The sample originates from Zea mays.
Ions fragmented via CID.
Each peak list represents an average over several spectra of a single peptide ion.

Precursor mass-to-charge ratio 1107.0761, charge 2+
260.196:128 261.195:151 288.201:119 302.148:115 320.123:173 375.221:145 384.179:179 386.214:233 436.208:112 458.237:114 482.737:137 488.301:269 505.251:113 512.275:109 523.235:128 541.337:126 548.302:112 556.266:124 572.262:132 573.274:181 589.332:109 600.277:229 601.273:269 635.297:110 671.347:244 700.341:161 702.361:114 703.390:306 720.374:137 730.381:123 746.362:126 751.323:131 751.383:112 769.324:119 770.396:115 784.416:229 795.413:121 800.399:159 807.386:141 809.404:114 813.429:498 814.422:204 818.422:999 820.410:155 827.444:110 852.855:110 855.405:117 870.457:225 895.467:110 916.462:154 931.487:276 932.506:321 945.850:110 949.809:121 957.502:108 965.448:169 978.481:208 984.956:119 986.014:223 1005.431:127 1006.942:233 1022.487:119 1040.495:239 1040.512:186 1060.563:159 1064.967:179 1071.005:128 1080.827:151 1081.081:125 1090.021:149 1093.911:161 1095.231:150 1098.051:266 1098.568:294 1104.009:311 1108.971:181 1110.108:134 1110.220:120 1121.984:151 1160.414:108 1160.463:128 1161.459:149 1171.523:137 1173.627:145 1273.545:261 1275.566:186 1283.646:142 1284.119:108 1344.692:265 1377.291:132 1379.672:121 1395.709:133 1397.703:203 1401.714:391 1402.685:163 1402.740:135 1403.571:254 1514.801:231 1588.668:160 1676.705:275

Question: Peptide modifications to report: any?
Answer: No reportable modification.

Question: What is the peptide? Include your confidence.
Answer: WGGLGEVLGGNELIDSQIDIK - near certain, 99%

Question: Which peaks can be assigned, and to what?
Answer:
- y_2, 260.196
- y_3, 375.221
- y_4, 488.301
- b_6, 600.277
- y_6, 703.390
- y_7-18, 800.399
- y_7, 818.422
- b_11-18, 1022.487
- b_11, 1040.512
- p-18(2+), 1098.051
- p-17(2+), 1098.568
- y_10, 1173.627
- y_12, 1344.692
- b_14, 1395.709
- y_13, 1401.714
- y_13+i, 1402.740
- y_14, 1514.801

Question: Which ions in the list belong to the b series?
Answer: b6, b11 and b14.